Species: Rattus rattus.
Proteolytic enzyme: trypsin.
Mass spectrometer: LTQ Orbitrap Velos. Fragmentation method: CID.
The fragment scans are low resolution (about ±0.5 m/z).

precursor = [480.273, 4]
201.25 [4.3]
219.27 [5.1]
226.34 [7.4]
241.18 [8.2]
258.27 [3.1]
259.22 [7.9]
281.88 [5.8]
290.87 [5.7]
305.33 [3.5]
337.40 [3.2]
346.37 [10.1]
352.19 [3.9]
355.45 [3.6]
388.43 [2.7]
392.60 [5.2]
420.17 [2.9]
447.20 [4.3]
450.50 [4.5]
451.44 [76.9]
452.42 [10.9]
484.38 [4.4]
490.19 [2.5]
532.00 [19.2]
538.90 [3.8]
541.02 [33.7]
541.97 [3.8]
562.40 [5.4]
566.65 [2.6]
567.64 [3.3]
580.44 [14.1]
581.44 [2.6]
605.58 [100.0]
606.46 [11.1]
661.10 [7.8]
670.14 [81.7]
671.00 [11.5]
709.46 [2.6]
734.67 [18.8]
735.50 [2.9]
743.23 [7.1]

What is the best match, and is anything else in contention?
[+304.2054]-DLLHPSLEEEK[+304.2054], 99%

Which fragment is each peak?
451.44 y1 +K[+304.2054] | 580.44 y2 +E | 709.46 y3 +E | 420.17 b1 +[+304.2054]-D | 484.38 b6++ | 541.02 b7++ +L | 605.58 b8++ +E | 670.14 b9++ +E | 734.67 b10++ +E | 562.40 y2-H2O | 532.00 b7-H2O++ | 452.42 y1 13C | 581.44 y2 13C

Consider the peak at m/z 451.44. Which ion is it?
m/z 451.44 represents y1, namely the last residue (K), charge 1+.

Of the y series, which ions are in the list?
y1, y2 and y3.